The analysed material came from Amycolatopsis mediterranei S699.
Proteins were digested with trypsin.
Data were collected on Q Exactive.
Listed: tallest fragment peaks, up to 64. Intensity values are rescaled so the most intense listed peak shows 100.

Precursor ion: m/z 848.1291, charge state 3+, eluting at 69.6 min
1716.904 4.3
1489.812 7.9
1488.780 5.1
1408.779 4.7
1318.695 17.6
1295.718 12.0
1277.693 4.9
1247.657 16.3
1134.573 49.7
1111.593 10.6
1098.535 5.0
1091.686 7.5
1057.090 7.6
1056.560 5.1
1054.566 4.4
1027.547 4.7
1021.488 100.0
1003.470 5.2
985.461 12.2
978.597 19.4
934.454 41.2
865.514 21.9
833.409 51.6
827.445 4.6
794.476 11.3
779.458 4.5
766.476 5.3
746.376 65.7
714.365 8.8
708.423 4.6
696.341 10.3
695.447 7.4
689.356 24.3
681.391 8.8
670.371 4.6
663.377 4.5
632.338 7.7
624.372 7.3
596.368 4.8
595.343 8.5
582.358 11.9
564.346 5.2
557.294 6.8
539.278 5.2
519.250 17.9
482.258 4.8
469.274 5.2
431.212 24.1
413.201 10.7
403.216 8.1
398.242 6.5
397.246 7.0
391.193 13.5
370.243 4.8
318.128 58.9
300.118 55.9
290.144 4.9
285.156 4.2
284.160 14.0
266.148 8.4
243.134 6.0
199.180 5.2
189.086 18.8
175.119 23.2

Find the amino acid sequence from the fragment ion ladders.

Precursor m/z 848.1291 at 3+ works out to 2541.365 Da neutral mass.

y-ion ladder, read starting at the C-terminus, from H2O plus a proton (19.018):
y1 175.119: +156.101 = R
y2 290.144: +115.025 = D
y3 391.193: +101.049 = T
y4 519.250: +128.057 = Q
y5 632.338: +113.088 = L/I
y6 689.356: +57.018 = G
y7 746.376: +57.020 = G
y8 833.409: +87.033 = S
y9 934.454: +101.045 = T
y10 1021.488: +87.034 = S
y11 1134.573: +113.085 = L/I
y12 1247.657: +113.084 = L/I
y13 1318.695: +71.038 = A
Last y ion to whole peptide (MH+): 1223.68 = an unresolved gap

With a proton (1.007) as the starting point, the b ladder from the N-terminus reads:
b2 189.086: +188.079 = a gap that may be G + M, or S + T (this step gives no order)
b3 318.128: +129.042 = E
b4 431.212: +113.084 = L/I
b(n) 714.365: +283.153 = an unresolved gap
b(n) 827.445: +113.080 = L/I
b(n) 1054.566: +227.121 = a gap that may be A + R, or L/I + N, or Q + V (this step gives no order)
b(n) 1111.593: +57.027 = G
b(n) 1295.718: +184.125 = a gap that may be A + L/I (this step gives no order)

Between the cleavages of b 1111.593 and y 1318.695, by the precursor mass: 113.09 = L/I

These singly charged ions give only part of the sequence: <gap 188.079>EL<gap 283.153>L<gap 227.121>GLALLSTSGGLQTDR. Mass does not tell L from I, so L stands for either.

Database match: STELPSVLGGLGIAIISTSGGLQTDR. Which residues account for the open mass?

188.079 = ST (calculated 188.080)
283.153 = PSV (calculated 283.153)
227.121 = GGL (calculated 227.127)
Whole peptide: calculated 2541.365 Da, measured 2541.365.

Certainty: secure, 99%
Peaks accounted for:
175.119  y(1) +R
290.144  y(2) +D
391.193  y(3) +T
519.250  y(4) +Q
632.338  y(5) +L
689.356  y(6) +G
746.376  y(7) +G
833.409  y(8) +S
934.454  y(9) +T
1021.488  y(10) +S
1134.573  y(11) +I
1247.657  y(12) +I
1318.695  y(13) +A
189.086  b(2) +ST
318.128  b(3) +E
431.212  b(4) +L
714.365  b(7) +PSV
827.445  b(8) +L
1054.566  b(11) +GGL
1111.593  b(12) +G
1295.718  b(14) +IA
1003.470  y(10)-H2O
300.118  b(3)-H2O
413.201  b(4)-H2O
1277.693  b(14)-H2O
403.216  a(4)
243.134  int(EL)
266.148  int(PSV-H2O)
284.160  int(PSV)
285.156  int(GGLG)
397.246  int(LPSV)